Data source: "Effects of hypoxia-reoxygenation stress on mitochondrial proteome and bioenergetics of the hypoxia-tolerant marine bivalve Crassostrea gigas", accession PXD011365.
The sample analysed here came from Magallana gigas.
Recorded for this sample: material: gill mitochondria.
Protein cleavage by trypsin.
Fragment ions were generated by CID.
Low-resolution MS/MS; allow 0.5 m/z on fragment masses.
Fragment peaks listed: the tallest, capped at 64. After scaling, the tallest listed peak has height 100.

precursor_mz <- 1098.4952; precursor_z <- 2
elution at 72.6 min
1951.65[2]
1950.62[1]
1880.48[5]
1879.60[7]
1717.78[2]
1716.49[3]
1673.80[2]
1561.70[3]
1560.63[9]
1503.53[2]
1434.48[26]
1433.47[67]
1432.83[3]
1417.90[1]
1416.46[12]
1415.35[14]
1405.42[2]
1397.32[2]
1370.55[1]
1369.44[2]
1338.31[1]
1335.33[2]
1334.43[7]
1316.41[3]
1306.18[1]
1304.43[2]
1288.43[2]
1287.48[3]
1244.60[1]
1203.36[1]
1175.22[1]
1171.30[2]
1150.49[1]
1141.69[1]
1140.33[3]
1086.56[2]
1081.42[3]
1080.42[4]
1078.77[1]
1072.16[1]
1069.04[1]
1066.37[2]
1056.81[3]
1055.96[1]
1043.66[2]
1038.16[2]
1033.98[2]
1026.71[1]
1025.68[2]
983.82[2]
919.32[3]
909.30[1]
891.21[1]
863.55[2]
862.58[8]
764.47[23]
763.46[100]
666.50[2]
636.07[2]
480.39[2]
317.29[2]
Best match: MVEYLGSEM[Oxidation]DYVPWYAAR (high)
PTMs: oxidation on M9 | Calculated mass: 2194.9704 Da | Error: +2.5 ppm | Explained intensity: 80% | Backbone bonds with an ion: 11 of 17 | Stretches of unproven order: M1-V2, G6-E8, P13-W14, A16-R18
Identified fragments:
1951.65[2] = ?
1950.62[1] = ?
1880.48[5] = b15 13C
1879.60[7] = b15
1717.78[2] = ?
1716.49[3] = b14
1673.80[2] = y14
1561.70[3] = y13 13C
1560.63[9] = y13
1503.53[2] = ?
1434.48[26] = b12 13C
1433.47[67] = b12
1432.83[3] = ?
1417.90[1] = ?
1416.46[12] = ?
1415.35[14] = b12-H2O
1405.42[2] = ?
1397.32[2] = ?
1370.55[1] = ?
1369.44[2] = ?
1338.31[1] = ?
1335.33[2] = b11 13C
1334.43[7] = b11
1316.41[3] = b11-H2O
1306.18[1] = ?
1304.43[2] = ?
1288.43[2] = y10 13C
1287.48[3] = y10
1244.60[1] = ?
1203.36[1] = ?
1175.22[1] = ?
1171.30[2] = ?
1150.49[1] = ?
1141.69[1] = ?
1140.33[3] = y9
1086.56[2] = ?
1081.42[3] = ?
1080.42[4] = ?
1078.77[1] = ?
1072.16[1] = ?
1069.04[1] = ?
1066.37[2] = ?
1056.81[3] = ?
1055.96[1] = ?
1043.66[2] = ?
1038.16[2] = ?
1033.98[2] = ?
1026.71[1] = y8 13C
1025.68[2] = y8
983.82[2] = y16++
919.32[3] = y15++
909.30[1] = ?
891.21[1] = ?
863.55[2] = y7 13C
862.58[8] = y7
764.47[23] = y6 13C
763.46[100] = y6
666.50[2] = ?
636.07[2] = ?
480.39[2] = ?
317.29[2] = ?